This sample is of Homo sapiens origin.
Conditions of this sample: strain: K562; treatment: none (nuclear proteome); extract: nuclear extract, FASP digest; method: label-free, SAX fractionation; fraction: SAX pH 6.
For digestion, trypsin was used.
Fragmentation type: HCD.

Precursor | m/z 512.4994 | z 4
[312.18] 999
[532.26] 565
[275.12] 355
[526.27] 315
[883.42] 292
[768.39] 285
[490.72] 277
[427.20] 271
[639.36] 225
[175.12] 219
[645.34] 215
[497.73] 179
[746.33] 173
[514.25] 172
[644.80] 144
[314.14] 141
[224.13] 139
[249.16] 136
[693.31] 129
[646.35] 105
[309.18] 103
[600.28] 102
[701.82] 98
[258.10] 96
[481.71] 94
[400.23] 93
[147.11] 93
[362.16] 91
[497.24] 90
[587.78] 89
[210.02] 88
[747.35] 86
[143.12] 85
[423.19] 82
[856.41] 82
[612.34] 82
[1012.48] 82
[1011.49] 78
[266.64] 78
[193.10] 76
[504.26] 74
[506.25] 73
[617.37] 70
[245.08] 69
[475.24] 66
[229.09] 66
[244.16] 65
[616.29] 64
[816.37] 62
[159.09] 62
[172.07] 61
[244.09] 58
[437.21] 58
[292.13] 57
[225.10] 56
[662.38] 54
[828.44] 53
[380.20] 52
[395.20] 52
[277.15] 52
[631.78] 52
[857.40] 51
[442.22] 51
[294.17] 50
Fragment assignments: 175.12 is y(1), 312.18 is y(2), 427.20 is y(3), 526.27 is y(4), 639.36 is y(5), 768.39 is y(6), 883.42 is y(7), 442.22 is y(7)^2, 1011.49 is y(8), 506.25 is y(8)^2, 587.78 is y(9)^2, 616.29 is y(10)^2, 644.80 is y(11)^2, 701.82 is y(12)^2, 275.12 is b(2), 362.16 is b(3), 475.24 is b(4), 532.26 is b(5), 266.64 is b(5)^2, 645.34 is b(6), 380.20 is b(7)^2, 437.21 is b(9)^2, 294.17 is y(2)-18, 497.24 is y(8)-18^2, 497.73 is y(8)-17^2, 693.31 is y(12)-17^2, 514.25 is b(5)-18, 856.41 is b(9)-17, 631.78 is b(12)-17^2, 504.26 is a(5), 172.07 is internal NG, 225.10 is internal HS, 229.09 is internal NGG, 244.09 is internal QD, 245.08 is internal DE, 292.13 is internal YQ, 395.20 is internal HSLG, 1012.48 is y(8) iso1
Top candidate: HHSLGLNGGYQDELVDHR
Certainty: 99%
Modifications: none; Chemical formula: C87H131N29O29; Calculated mass: 2045.9667 Da; Bonds covered: 16 of 17; Species: Homo sapiens; Observed mass: 2045.968 Da; Residues the ladder does not order: none